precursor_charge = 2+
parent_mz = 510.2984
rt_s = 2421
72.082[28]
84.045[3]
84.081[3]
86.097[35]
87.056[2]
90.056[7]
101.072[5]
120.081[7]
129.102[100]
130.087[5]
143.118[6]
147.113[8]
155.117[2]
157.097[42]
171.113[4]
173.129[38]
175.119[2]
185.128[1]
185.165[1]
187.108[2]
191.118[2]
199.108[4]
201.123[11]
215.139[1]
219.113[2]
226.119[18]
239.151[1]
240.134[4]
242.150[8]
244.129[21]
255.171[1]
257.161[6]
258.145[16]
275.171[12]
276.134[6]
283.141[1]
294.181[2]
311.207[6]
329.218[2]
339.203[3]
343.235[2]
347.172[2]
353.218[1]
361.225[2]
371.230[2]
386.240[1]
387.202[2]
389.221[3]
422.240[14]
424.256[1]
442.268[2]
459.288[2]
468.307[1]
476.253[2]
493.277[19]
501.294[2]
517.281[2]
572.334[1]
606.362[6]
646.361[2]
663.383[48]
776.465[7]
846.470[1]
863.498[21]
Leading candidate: GVSLGIAFQK (99%)
Modified residues: none
Chemical formula: C47H78N12O13
Mass error: +1.1 ppm
Share of listed intensity explained: 91%
Bond coverage: 8 of 9
Source protein: TIGR00266 family protein (MXAN_0412, Q1DF90)
Position in protein: 127-136
Protein's organism: Myxococcus xanthus
Precursor neutral mass: 1018.582 Da
Order not fixed by the main ion series: G1-V2
Fragment annotation: 72.082 [imm(V)], 84.045 [imm(Q-NH3)], 84.081 [imm(K-NH3)], 86.097 [imm(L/I)], 101.072 [imm(Q)], 120.081 [imm(F)], 129.102 [a2], 130.087 [y1-NH3], 143.118 [internal-LG-CO], 147.113 [y1], 157.097 [b2], 171.113 [internal-LG], 173.129 [internal-SL-CO], 185.128 [internal-IA], 187.108 [internal-VS], 191.118 [internal-AF-CO], 201.123 [internal-SL], 219.113 [internal-AF], 226.119 [b3-H2O], 242.150 [internal-GIA], 244.129 [b3], 257.161 [y2-H2O], 258.145 [y2-NH3], 275.171 [y2], 276.134 [internal-FQ], 339.203 [b4-H2O], 347.172 [internal-AFQ], 371.230 [internal-SLGI], 389.221 [internal-GIAF], 422.240 [y3], 476.253 [y4-NH3], 493.277 [y4], 501.294 [precursor-H2O^2], 606.362 [y5], 646.361 [y6-NH3], 663.383 [y6], 776.465 [y7], 846.470 [y8-NH3], 863.498 [y8]

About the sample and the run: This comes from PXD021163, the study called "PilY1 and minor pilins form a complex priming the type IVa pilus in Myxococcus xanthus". Species of origin: Myxococcus xanthus DK 1622. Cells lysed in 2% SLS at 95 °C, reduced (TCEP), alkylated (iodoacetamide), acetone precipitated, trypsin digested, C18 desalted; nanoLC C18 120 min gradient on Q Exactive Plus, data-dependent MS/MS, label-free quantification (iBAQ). Sample details: strain: DK1622 derivative. Digest: trypsin.